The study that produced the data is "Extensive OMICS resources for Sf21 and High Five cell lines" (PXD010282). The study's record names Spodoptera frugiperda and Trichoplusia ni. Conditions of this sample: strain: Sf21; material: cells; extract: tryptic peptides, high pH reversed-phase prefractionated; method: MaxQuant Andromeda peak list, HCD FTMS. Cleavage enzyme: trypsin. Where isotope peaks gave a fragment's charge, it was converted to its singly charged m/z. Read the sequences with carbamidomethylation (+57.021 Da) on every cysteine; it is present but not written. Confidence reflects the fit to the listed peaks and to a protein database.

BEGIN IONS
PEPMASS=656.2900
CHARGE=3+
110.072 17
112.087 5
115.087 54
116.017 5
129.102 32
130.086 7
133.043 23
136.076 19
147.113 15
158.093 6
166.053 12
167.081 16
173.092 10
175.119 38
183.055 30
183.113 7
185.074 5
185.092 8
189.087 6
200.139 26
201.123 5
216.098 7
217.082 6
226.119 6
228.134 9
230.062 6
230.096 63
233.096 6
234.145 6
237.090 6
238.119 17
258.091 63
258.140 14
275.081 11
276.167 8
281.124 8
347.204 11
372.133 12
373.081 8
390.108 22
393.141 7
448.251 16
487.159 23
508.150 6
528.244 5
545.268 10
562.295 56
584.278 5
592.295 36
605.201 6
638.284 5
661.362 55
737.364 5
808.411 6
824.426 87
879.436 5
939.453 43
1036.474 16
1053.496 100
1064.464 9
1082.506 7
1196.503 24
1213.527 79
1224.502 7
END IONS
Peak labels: {"175.119": "y1", "276.167": "y2", "347.204": "y3", "448.251": "y4", "562.295": "y5", "661.362": "y6", "824.426": "y7", "939.453": "y8", "1053.496": "y9", "1213.527": "y10", "158.093": "y1-NH3", "545.268": "y5-NH3", "1036.474": "y9-NH3", "1196.503": "y10-NH3", "173.092": "TA internal", "216.098": "NT internal", "230.096": "PC-CO internal", "258.091": "PC internal", "275.081": "CN internal", "372.133": "PCN internal", "390.108": "CND internal", "393.141": "NDY internal", "487.159": "DPCN internal", "110.072": "imm(H)", "112.087": "imm(R-NH3)", "133.043": "imm(C(cam))", "136.076": "imm(Y)"}
Plausible peptides:
1. M(ox)IHSGDPCNDYVNTATR, 80%
2. something unlisted, 20%